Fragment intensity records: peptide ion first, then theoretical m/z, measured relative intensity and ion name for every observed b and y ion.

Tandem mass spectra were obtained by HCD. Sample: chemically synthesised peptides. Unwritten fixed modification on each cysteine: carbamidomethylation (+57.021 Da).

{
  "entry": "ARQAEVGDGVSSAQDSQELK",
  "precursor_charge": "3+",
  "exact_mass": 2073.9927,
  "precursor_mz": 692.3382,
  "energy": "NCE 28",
  "MZ": [884.422, 1092.517, 847.416, 983.490, 719.357, 442.715, 1005.485, 918.453, 556.284, 655.352, 492.249, 827.401, 535.765, 604.330, 546.762, 147.113, 260.197, 459.730, 712.374, 424.211, 1070.522, 389.239, 503.246, 414.204, 427.241, 517.298, 1228.592, 328.180, 908.409, 1157.555, 579.281, 228.146, 356.690, 614.799, 596.296, 1191.585, 356.204, 1248.607, 278.646, 736.342, 779.858, 678.829, 843.888, 710.831, 624.807, 1420.655, 964.951],
  "abundance": [100, 78, 50, 46, 44, 40, 35, 34, 31, 29, 23, 22, 21, 20, 20, 16, 14, 10, 10, 10, 8, 8, 7, 6, 6, 5, 4, 3, 3, 3, 3, 3, 3, 2, 2, 2, 2, 2, 1, 1, 1, 1, 1, 1, 1, 1, 1],
  "annotation": ["b9", "y10", "y7", "b10", "y6", "b9^2+", "y9", "y8", "b5", "b6", "b10^2+", "b8", "b11^2+", "y5", "y10^2+", "y1", "y2", "y8^2+", "b7", "y7^2+", "b11", "y3", "y9^2+", "b8^2+", "b4", "y4", "b13", "b6^2+", "b18^2+", "b12", "b12^2+", "b2", "b7^2+", "b13^2+", "y11^2+", "y11", "b3", "y12", "b5^2+", "b15^2+", "b16^2+", "b14^2+", "b17^2+", "y14^2+", "y12^2+", "y14", "b19^2+"]
}

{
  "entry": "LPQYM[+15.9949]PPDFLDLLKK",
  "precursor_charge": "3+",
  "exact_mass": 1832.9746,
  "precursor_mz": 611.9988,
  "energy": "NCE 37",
  "MZ": [147.113, 649.301, 616.403, 275.208, 593.348, 211.144, 502.266, 729.487, 1185.688, 501.376, 991.582, 339.203, 958.434, 1088.635, 876.555],
  "abundance": [100, 91, 84, 65, 61, 54, 53, 40, 38, 36, 34, 32, 29, 27, 21],
  "annotation": ["y1", "b5", "y5", "y2", "y10^2+", "b2", "b4", "y6", "y10", "y4", "y8", "b3", "b8", "y9", "y7"]
}

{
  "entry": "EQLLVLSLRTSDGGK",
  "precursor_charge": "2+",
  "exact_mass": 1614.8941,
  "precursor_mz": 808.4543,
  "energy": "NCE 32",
  "MZ": [1033.564, 1132.632, 258.108, 371.193, 920.480, 1245.716, 261.156, 1358.800, 679.904, 484.277, 1355.753, 833.448, 583.345, 623.362, 720.363, 566.820, 147.113, 564.262, 376.183, 204.134, 743.933, 735.402, 463.215],
  "abundance": [100, 80, 61, 61, 57, 40, 28, 23, 20, 20, 16, 15, 13, 11, 10, 8, 7, 5, 2, 2, 2, 2, 2],
  "annotation": ["y10", "y11", "b2", "b3", "y9", "y12", "y3", "y13", "y13^2+", "b4", "b12", "y8", "b5", "y12^2+", "y7", "y11^2+", "y1", "y6", "y4", "y2", "y14^2+", "b14^2+", "y5"]
}

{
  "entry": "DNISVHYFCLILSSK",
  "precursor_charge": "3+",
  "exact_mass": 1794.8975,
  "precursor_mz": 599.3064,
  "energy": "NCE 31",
  "MZ": [230.077, 634.329, 727.379, 783.921, 434.261, 321.177, 1130.591, 547.345, 967.528, 660.429, 820.460, 683.863, 234.145, 147.113, 666.321, 976.452, 343.161, 430.193, 1136.483],
  "abundance": [100, 85, 74, 63, 50, 40, 40, 38, 32, 28, 27, 24, 20, 19, 5, 4, 4, 3, 3],
  "annotation": ["b2", "y10^2+", "y12^2+", "y13^2+", "y4", "y3", "y9", "y5", "y8", "y6", "y7", "y11^2+", "y2", "y1", "b6", "b8", "b3", "b4", "b9"]
}

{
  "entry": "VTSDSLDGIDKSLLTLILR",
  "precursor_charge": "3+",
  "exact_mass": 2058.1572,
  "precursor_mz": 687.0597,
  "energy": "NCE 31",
  "MZ": [201.123, 886.512, 615.419, 930.028, 728.503, 785.482, 671.427, 175.119, 728.940, 401.287, 980.552, 514.371, 928.619, 828.998, 288.155, 1171.741, 288.203, 841.587, 1056.714, 528.861, 586.374, 603.298],
  "abundance": [100, 62, 40, 38, 35, 31, 28, 25, 23, 21, 19, 18, 18, 17, 16, 15, 10, 10, 5, 5, 4, 3],
  "annotation": ["b2", "y16^2+", "y5", "y17^2+", "y6", "y14^2+", "y12^2+", "y1", "y13^2+", "y3", "y18^2+", "y4", "y8", "y15^2+", "b3", "y10", "y2", "y7", "y9", "y9^2+", "y10^2+", "b6"]
}

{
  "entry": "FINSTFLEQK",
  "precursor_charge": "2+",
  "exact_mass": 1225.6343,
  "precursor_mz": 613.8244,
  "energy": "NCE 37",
  "MZ": [261.160, 966.489, 275.171, 517.298, 404.214, 664.366, 852.446, 765.414, 147.113, 375.203, 563.282, 1079.573, 462.235, 332.687, 710.351],
  "abundance": [100, 87, 75, 69, 58, 52, 35, 30, 27, 22, 14, 8, 2, 2, 1],
  "annotation": ["b2", "y8", "y2", "y4", "y3", "y5", "y7", "y6", "y1", "b3", "b5", "y9", "b4", "y5^2+", "b6"]
}

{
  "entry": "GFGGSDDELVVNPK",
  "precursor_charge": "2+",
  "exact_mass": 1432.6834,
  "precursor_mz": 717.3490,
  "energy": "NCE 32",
  "MZ": [244.166, 358.208, 457.277, 556.345, 205.097, 1229.601, 669.429, 1028.526, 913.499, 798.472, 262.119, 1115.558, 1172.579, 147.113, 319.140, 406.172, 521.199, 977.421, 878.353, 765.269, 636.226, 688.838, 1076.490],
  "abundance": [100, 95, 62, 58, 53, 50, 43, 30, 28, 25, 23, 19, 19, 12, 6, 4, 3, 3, 3, 2, 2, 1, 1],
  "annotation": ["y2", "y3", "y4", "y5", "b2", "y12", "y6", "y9", "y8", "y7", "b3", "y10", "y11", "y1", "b4", "b5", "b6", "b10", "b9", "b8", "b7", "y13^2+", "b11"]
}

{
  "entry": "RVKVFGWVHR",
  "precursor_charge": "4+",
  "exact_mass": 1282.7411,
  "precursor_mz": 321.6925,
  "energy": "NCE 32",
  "MZ": [175.119, 312.178, 654.347, 411.246, 384.272, 256.177, 597.326, 327.677, 801.415, 242.174, 401.211, 156.593, 299.166, 687.430, 483.340, 206.127, 192.640],
  "abundance": [100, 98, 97, 93, 80, 40, 33, 18, 16, 15, 13, 11, 7, 6, 6, 3, 2],
  "annotation": ["y1", "y2", "y5", "y3", "b3", "b2", "y4", "y5^2+", "y6", "b4^2+", "y6^2+", "y2^2+", "y4^2+", "b6", "b4", "y3^2+", "b3^2+"]
}

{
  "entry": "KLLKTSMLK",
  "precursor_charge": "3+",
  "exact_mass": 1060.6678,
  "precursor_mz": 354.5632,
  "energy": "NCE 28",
  "MZ": [478.269, 579.317, 147.113, 707.412, 467.294, 260.197, 242.186, 391.237, 410.752, 354.210, 355.270, 820.496, 401.746, 458.288, 483.365, 802.486, 290.162, 239.638, 292.710],
  "abundance": [100, 99, 79, 73, 61, 58, 49, 37, 35, 35, 22, 21, 19, 18, 15, 9, 6, 3, 2],
  "annotation": ["y4", "y5", "y1", "y6", "y8^2+", "y2", "b2", "y3", "y7^2+", "y6^2+", "b3", "y7", "b7^2+", "b8^2+", "b4", "b7", "y5^2+", "y4^2+", "b5^2+"]
}

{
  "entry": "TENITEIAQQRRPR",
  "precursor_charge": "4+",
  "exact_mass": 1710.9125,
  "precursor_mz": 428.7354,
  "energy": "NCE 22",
  "MZ": [494.615, 627.855, 537.629, 231.098, 418.906, 456.600, 577.331, 512.810, 456.268, 342.209, 345.140, 684.397, 385.223, 420.749, 458.225, 304.514, 175.119],
  "abundance": [100, 37, 22, 19, 18, 14, 7, 4, 4, 3, 2, 2, 2, 1, 1, 1, 1],
  "annotation": ["y12^3+", "y10^2+", "y13^3+", "b2", "y10^3+", "y11^3+", "y9^2+", "y8^2+", "y7^2+", "y8^3+", "b3", "y11^2+", "y9^3+", "y6^2+", "b4", "y7^3+", "y1"]
}

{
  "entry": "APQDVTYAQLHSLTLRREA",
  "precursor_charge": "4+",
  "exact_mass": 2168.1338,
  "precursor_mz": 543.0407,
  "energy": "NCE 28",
  "MZ": [541.807, 697.897, 553.637, 598.349, 829.952, 625.002, 779.428, 519.955, 169.097, 700.039, 667.689, 473.277, 465.600, 586.660, 361.540, 879.487, 412.183, 612.299, 511.251, 775.362, 399.235, 937.000, 441.921, 846.399, 974.458, 297.156],
  "abundance": [100, 98, 76, 70, 63, 55, 52, 37, 33, 31, 29, 24, 23, 19, 14, 14, 14, 12, 12, 10, 9, 8, 5, 5, 5, 4],
  "annotation": ["y9^2+", "y12^2+", "y14^3+", "y10^2+", "y14^2+", "y16^3+", "y13^2+", "y13^3+", "b2", "y18^3+", "y17^3+", "y8^2+", "y12^3+", "y15^3+", "y9^3+", "y15^2+", "b4", "b6", "b5", "b7", "y10^3+", "y16^2+", "y11^3+", "b8", "b9", "b3"]
}

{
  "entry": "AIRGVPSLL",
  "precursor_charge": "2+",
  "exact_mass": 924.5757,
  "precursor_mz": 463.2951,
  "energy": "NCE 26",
  "MZ": [681.404, 794.488, 132.102, 497.319, 245.186, 429.271, 397.748, 297.690, 341.206, 398.251, 741.462, 594.372, 185.128],
  "abundance": [100, 92, 44, 39, 19, 18, 17, 8, 8, 7, 2, 1, 1],
  "annotation": ["b7", "b8", "y1", "b5", "y2", "y4", "b8^2+", "b6^2+", "b7^2+", "b4", "y7", "b6", "b2"]
}